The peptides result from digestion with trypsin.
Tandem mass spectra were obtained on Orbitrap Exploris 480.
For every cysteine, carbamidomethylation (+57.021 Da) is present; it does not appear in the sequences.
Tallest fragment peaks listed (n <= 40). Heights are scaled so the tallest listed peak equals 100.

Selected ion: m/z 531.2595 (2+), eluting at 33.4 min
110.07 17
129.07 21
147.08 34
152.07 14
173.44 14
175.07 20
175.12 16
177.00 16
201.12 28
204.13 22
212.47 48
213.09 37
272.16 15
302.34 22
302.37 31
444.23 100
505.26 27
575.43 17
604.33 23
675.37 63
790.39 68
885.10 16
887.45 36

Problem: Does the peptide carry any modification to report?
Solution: No modifications to list.

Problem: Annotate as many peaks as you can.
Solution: 147.08: a2; 175.07: b2; 204.13: y2; 213.09: internal-PD; 444.23: y9^2; 505.26: y5; 604.33: y6; 675.37: y7; 790.39: y8; 887.45: y9

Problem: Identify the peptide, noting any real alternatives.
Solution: SSPDAVDSVGK
Probability: 99%

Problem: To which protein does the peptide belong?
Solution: Sterol O-acyltransferase 2 (ARE2, P53629), residues 175 to 185.

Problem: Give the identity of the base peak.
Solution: The signal at m/z 444.23 corresponds to y9^2, namely the last 9 residues (PDAVDSVGK), charge 2+.